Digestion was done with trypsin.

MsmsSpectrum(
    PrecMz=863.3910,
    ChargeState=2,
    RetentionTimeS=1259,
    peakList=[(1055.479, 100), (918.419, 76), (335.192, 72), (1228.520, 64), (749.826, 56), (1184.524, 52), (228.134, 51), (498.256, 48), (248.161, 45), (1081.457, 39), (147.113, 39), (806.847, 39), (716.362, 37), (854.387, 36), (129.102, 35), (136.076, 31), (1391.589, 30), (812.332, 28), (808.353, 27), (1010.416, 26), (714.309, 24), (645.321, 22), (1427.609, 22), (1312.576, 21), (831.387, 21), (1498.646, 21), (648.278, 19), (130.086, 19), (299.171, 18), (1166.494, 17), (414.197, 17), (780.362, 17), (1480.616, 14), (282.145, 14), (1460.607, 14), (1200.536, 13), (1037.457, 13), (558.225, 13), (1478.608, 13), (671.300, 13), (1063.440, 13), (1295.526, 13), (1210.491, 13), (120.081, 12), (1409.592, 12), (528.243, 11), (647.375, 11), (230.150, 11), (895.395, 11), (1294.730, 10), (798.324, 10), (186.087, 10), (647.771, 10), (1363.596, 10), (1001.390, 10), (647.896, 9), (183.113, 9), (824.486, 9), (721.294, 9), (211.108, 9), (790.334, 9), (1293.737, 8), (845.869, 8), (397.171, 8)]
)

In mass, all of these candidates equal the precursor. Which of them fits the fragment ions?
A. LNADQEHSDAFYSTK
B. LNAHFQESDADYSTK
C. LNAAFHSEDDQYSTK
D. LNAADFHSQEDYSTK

Chosen: A (LNADQEHSDAFYSTK). b and y ion matches: 29 for A, 15 for B, 15 for C and 15 for D.

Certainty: 99%
Assigned peaks:
- y9, 1055.48
- y8, 918.42
- y3, 335.19
- b11, 1228.52
- y13^2, 749.83
- y10, 1184.52
- b2, 228.13
- y4, 498.26
- y2, 248.16
- b10, 1081.46
- y1, 147.11
- y14^2, 806.85
- y6, 716.36
- precursor-18^2, 854.39
- y1-18, 129.10
- imm(Y), 136.08
- b12, 1391.59
- b7, 808.35
- b9, 1010.42
- y12^2, 714.31
- y5, 645.32
- y12, 1427.61
- y11, 1312.58
- y7, 831.39
- y13, 1498.65
- y11-17^2, 648.28
- y1-17, 130.09
- b3, 299.17
- b4, 414.20
- a7, 780.36
- b3-17, 282.15
- b13-18, 1460.61
- a11, 1200.54
- b13, 1478.61
- b6, 671.30
- b10-18, 1063.44
- imm(F), 120.08
- y12-18, 1409.59
- y9^2, 528.24
- y2-18, 230.15
- b8, 895.40
- internal-NA, 186.09
- a12, 1363.60
- b2-17, 211.11
- b14^2, 790.33
- b4-17, 397.17